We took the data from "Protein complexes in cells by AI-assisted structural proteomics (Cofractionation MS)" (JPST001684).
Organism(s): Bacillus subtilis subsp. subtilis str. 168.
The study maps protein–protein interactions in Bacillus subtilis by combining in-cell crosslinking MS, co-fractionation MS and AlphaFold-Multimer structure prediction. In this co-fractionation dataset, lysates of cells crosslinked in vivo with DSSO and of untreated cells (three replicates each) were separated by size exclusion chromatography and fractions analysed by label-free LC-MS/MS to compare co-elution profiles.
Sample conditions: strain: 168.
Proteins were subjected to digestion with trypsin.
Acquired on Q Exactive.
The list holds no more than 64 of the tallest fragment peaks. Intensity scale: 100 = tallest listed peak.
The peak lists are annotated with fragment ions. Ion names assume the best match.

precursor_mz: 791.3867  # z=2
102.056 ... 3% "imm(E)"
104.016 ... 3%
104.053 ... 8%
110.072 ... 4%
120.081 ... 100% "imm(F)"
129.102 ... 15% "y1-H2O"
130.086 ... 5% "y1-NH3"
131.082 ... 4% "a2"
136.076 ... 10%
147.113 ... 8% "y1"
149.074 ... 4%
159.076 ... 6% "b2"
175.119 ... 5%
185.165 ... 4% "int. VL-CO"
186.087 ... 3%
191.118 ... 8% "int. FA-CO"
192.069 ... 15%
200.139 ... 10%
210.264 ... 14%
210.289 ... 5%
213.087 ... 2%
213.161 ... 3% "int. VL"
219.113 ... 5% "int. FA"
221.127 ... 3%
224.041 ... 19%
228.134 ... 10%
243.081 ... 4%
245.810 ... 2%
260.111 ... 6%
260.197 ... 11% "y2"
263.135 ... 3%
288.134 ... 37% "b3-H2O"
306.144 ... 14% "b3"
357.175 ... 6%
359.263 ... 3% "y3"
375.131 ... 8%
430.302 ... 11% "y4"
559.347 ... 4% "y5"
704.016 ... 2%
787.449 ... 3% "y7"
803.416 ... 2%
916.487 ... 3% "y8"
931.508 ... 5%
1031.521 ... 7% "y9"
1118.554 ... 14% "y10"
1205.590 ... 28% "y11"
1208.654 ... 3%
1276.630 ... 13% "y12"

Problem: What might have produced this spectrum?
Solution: GTFASSDEDIEAVLK (confidence 0.99)

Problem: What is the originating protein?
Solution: Carbamoyl phosphate synthase pyrimidine-specific small chain (pyrAA, P25993), residues 128 to 142.